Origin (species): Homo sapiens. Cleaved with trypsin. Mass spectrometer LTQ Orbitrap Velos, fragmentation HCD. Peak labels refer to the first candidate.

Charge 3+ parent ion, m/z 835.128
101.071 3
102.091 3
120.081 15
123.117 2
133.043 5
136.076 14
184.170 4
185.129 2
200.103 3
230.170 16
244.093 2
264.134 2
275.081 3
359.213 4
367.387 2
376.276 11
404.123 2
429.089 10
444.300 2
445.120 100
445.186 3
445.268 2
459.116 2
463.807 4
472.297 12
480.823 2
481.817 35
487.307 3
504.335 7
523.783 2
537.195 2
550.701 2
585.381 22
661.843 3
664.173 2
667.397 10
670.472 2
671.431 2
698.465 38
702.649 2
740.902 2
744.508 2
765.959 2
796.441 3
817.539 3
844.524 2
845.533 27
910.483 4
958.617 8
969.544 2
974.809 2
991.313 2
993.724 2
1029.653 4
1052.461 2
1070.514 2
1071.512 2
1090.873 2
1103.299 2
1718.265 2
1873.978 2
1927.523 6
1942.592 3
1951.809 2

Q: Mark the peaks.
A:
y1 +K(+229.16): 376.276
y2 +Q: 504.335
y3 +Y: 667.397
y4 +E: 796.441
y5 +N: 910.483
y6 +C(+57.02): 1070.514
b1 +(+229.16)-E: 359.213
b2 +L: 472.297
b3 +L: 585.381
b4 +I: 698.465
b5 +F: 845.533
b6 +L: 958.617
b7 +A: 1029.653
y2-17: 487.307
a2: 444.300
a4: 670.472
a5: 817.539
internal LA: 185.129
internal AQ: 200.103
internal NE: 244.093
internal C(+57.02)N: 275.081
internal C(+57.02)NE: 404.123
imm Q: 101.071
imm F: 120.081
imm C(cam): 133.043
imm Y: 136.076
tag ion: 230.170
y6 13C: 1071.512

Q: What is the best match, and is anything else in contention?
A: (+229.16)-ELLIFLAQYLC(+57.02)NEYQK(+229.16)
Assignment confidence: 0.99

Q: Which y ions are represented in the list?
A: y1, y2, y3, y4, y5 and y6.

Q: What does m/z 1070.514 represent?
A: The peak at m/z 1070.514 is the ion y6, which here means the last 6 residues (CNEYQK), charge 1+.

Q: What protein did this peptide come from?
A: Carboxypeptidase E (CPE, P16870), residues 122 to 137.

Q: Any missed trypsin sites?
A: No missed sites.